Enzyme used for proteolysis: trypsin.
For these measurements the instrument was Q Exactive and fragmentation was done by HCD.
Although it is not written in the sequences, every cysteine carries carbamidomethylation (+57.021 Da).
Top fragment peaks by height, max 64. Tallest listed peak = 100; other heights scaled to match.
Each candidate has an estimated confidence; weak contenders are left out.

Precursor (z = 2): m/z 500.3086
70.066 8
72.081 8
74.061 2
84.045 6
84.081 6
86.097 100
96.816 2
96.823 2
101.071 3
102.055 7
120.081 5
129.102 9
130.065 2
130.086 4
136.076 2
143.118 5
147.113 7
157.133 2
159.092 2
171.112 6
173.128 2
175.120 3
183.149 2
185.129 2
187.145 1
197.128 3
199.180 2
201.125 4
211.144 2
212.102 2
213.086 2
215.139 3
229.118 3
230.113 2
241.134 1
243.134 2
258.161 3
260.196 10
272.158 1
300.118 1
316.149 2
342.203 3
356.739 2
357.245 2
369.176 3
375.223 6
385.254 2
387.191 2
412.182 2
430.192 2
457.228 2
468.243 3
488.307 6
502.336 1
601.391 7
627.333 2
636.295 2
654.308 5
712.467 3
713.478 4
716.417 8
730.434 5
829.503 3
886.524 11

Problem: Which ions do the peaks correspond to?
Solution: {"147.113": "y1+", "260.196": "y2+", "488.307": "y4+", "601.391": "y5+", "716.417": "y6+", "829.503": "y7+", "886.524": "y8+", "171.112": "b2+", "627.333": "b6+", "129.102": "y1-H2O+", "130.086": "y1-NH3+", "143.118": "a2+", "229.118": "ID internal", "342.203": "IDL internal", "457.228": "IDLD internal", "84.081": "imm(K-NH3)", "86.097": "imm(L/I)"}

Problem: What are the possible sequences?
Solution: IGIDLDLIK - confident

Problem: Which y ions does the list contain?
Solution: y1, y2, y4, y5, y6, y7 and y8.

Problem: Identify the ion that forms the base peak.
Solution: Peak at m/z 86.097, assigned imm(L/I): the immonium ion of leucine or isoleucine.